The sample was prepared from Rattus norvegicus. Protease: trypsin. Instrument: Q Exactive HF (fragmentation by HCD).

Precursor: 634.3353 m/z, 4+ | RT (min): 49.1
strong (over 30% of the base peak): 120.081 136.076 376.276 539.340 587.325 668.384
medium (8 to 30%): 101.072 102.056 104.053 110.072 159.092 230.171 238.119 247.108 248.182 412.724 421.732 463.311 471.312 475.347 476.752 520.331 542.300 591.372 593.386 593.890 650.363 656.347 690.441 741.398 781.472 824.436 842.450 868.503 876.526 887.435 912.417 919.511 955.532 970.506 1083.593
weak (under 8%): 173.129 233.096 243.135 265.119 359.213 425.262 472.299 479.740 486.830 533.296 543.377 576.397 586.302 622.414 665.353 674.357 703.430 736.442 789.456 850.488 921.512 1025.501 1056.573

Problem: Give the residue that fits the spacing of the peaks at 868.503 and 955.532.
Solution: The step is 87.029; serine (S) has residue mass 87.032 and matches it.

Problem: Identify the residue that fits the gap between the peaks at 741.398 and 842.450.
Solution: Taking the difference yields 101.052, in agreement with threonine (T), residue mass 101.048.

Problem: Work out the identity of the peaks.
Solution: 376.276 y1 +K[TMT6plex], 539.340 y2 +Y, 668.384 y3 +E, 781.472 y4 +L, 868.503 y5 +S, 955.532 y6 +S, 1056.573 y7 +T, 359.213 b1 +[TMT6plex]-E, 472.299 b2 +I, 587.325 b3 +D, 741.398 b5 +PG, 842.450 b6 +T, 970.506 b7 +Q, 1083.593 b8 +L, 850.488 y5-H2O, 824.436 b6-H2O, 233.096 int TM, 243.135 int LE, 247.108 int YT-H2O, 265.119 int YT, 101.072 Imm-Q, 102.056 Imm-E, 104.053 Imm-M, 136.076 Imm-Y, 230.171 tag ion

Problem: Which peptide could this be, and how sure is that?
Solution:
#1 [TMT6plex]-EIDPGTQLYTMTSSLEYK[TMT6plex] [99%]
Likely co-fragmented peptide: [TMT6plex]-TFLVWINEEDHLR, charge 3, m/z 634.35; its peaks: 425.262 y3, 591.372 b3, 690.441 b4, 912.417 y7, 1025.501 y8